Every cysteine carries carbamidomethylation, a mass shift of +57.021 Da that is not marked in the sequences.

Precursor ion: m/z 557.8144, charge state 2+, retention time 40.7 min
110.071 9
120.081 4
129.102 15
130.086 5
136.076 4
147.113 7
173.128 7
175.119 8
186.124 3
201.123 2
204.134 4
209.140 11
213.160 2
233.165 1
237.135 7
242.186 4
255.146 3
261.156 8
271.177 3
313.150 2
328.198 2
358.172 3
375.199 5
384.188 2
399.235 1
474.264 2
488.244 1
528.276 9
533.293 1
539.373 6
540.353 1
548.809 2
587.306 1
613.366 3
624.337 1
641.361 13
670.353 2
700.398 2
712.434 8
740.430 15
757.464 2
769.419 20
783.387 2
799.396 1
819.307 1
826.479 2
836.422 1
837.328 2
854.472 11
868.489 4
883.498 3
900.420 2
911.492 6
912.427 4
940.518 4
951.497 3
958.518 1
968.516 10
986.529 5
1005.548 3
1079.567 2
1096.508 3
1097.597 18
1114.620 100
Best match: RIEEIVNGGK [near certain]
Mods: none
Molecular formula: C47H83N15O16
Calculated mass: 1113.6142 Da
Error: +0.0 ppm
Bond coverage: 8 of 9
Termini: one end was not made by the enzyme
Order taken from the database: I2-E3
Peaks accounted for:
m/z 129.102: y1-H2O
m/z 130.086: y1-NH3
m/z 147.113: y1
m/z 186.124: y2-H2O
m/z 204.134: y2
m/z 261.156: y3
m/z 358.172: y4-NH3
m/z 375.199: y4
m/z 399.235: b3
m/z 474.264: y5
m/z 528.276: b4
m/z 548.809: precursor-H2O^2+
m/z 613.366: a5
m/z 624.337: b5-NH3
m/z 641.361: b5
m/z 712.434: a6
m/z 740.430: b6
m/z 826.479: a7
m/z 854.472: b7
m/z 883.498: a8
m/z 911.492: b8
m/z 940.518: a9
m/z 951.497: b9-NH3
m/z 958.518: y9
m/z 968.516: b9
m/z 1114.620: precursor

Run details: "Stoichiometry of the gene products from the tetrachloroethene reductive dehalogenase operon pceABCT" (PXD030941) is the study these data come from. Peptides were produced with trypsin as the protease. Note that the instrument was Orbitrap Exploris 480.